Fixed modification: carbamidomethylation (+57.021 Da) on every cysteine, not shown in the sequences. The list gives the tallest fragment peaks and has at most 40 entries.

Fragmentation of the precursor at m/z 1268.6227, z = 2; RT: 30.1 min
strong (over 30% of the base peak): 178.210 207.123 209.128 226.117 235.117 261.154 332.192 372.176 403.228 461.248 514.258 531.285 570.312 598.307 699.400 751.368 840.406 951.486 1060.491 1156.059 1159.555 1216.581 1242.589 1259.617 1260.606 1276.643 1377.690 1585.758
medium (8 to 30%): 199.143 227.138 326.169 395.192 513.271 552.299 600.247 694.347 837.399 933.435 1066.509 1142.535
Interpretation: [Delta:H(2)C(2)]-VTPHHGGQGYVTPIDSIGYQAANK
Conf.: 90%
PTMs: an acetaldehyde adduct on the N-terminus; Theoretical neutral mass: 2535.2506 Da; Mass error: -7.8 ppm; Share of listed intensity explained: 82%; Cleavages seen: 15 of 23; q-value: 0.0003; Protein: Peptidase subfamily M20A peptidase dimerisation domain protein (Fjoh_1360, A5FK78); Position in protein: 363-386; Precursor neutral mass: 2535.231 Da; Order not shown by the fragments: V1-T2, P3-H4, G6-Q8, G9-Y10, P13-I14, S16-I17, N23-K24
What each peak is:
a2	199.143
PH-CO internal	207.123
b2-H2O	209.128
b2	227.138
PH internal	235.117
y2	261.154
PID internal	326.169
y3	332.192
PHH internal	372.176
y4	403.228
b4	461.248
y5-NH3	514.258
y5	531.285
a5	570.312
b5	598.307
y6	694.347
y7	751.368
b8	840.406
y9	951.486
b10	1060.491
y10	1066.509
b11-NH3	1142.535
b11	1159.555
b12-H2O	1242.589
prec-H2O²⁺	1259.617
b12	1260.606
y12	1276.643
y13	1377.690
b15	1585.758

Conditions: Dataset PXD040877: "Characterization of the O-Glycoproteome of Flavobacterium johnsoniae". The sample was prepared from Flavobacterium johnsoniae UW101. Conditions of this sample: strain: UW101; material: soluble fraction; extract: SDS-PAGE gel bands, trypsin digest. Protease for the digest: trypsin. MS instrument: Orbitrap Fusion Lumos.